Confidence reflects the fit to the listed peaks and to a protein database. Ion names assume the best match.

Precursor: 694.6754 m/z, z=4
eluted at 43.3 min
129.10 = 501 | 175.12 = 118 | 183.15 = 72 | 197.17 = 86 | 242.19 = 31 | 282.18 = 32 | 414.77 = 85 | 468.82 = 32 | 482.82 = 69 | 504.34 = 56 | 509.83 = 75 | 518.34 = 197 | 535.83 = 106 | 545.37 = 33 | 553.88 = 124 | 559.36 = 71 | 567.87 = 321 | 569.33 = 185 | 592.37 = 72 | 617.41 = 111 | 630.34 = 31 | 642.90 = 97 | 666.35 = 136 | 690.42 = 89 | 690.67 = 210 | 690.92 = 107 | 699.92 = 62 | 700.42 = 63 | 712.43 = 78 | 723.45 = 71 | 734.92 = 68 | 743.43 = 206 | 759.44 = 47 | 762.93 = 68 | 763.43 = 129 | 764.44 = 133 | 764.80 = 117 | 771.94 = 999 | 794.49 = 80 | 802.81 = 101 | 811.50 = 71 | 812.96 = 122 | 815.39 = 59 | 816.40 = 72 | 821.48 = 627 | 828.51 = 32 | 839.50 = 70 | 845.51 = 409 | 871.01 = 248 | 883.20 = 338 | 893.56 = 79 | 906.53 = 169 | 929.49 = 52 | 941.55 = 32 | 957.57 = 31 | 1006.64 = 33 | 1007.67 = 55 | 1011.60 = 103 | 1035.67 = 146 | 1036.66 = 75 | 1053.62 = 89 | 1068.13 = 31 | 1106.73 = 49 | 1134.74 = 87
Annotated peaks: y1+ = 175.12 | b2+ = 242.19 | internal PLA = 282.18 | y7++ = 414.77 | b8++ = 482.82 | b9-NH3++ = 509.83 | b9++ = 518.34 | y9++ = 535.83 | b10-NH3++ = 559.36 | b10++ = 567.87 | y10++ = 592.37 | b11++ = 617.41 | y11++ = 642.90 | precursor-NH3++++ = 690.42 | precursor-NH3++++ M+1 = 690.67 | y12-H2O++ = 690.92 | y12++ = 699.92 | y20+++ = 712.43 | y13-NH3++ = 734.92 | y13++ = 743.43 | y14-H2O++ = 762.93 | y14-NH3++ = 763.43 | y14++ = 771.94 | y22+++ = 802.81 | y7-NH3+ = 811.50 | y15-NH3++ = 812.96 | y15++ = 821.48 | y7+ = 828.51 | y23+++ = 845.51 | y16++ = 871.01 | y24+++ = 883.20 | y17++ = 906.53 | y8+ = 957.57 | y19++ = 1011.60 | b9+ = 1035.67 | y9-NH3+ = 1053.62 | y20++ = 1068.13 | b10+ = 1134.74
Proposed peptide: KIKDRLPLAVVGSNTIIEVNGKRVR [99%]
PTMs: none; Mass error: +4.3 ppm; Bond coverage: 17 of 24; Stretches of unproven order: D4-R5, P7-L8, V19-V24

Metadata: Sample: Homo sapiens. The protein sample was treated with trypsin for digestion. Fragmentation type: HCD.